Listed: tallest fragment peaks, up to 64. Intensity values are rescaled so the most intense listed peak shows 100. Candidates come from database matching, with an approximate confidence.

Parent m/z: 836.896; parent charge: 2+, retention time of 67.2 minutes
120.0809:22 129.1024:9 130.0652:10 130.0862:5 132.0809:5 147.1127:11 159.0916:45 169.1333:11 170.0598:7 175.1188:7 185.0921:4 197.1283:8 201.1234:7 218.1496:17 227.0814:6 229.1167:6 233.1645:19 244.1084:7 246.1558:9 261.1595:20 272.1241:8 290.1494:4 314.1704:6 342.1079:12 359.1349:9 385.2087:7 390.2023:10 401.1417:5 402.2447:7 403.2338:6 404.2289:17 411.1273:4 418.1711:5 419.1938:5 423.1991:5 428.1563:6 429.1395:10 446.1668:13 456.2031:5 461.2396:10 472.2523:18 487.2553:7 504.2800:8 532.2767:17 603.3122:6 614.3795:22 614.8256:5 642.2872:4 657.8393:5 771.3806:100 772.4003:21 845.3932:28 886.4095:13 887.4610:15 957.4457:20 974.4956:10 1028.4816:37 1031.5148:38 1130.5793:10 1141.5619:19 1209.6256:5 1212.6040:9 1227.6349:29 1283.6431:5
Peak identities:
* 147.1127 = y1
* 218.1496 = y2
* 404.2289 = y3
* 887.4610 = y8
* 974.4956 = y9
* 1031.5148 = y10
* 1130.5793 = y11
* 1227.6349 = y12
* 657.8393 = y13++
* 244.1084 = b2
* 359.1349 = b3
* 446.1668 = b4
* 642.2872 = b6
* 129.1024 = y1-H2O
* 130.0862 = y1-NH3
* 201.1234 = y2-NH3
* 1209.6256 = y12-H2O
* 428.1563 = b4-H2O
* 418.1711 = a4
* 159.0916 = imm W
Possible peptides: {"WGDSPVGSDGTPLWAK": "fairly high, 90%"}
Modifications: none | Molecular formula: C76H109N19O24 | Bonds covered: 10 of 15 | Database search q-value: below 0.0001 | Measured neutral mass: 1671.777 Da

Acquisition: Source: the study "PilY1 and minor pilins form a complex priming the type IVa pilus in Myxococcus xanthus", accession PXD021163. The specimen is from Myxococcus xanthus DK 1622. Experimental condition: strain: DK1622 derivative. The protein sample was treated with trypsin for digestion. For these measurements the instrument was Q Exactive.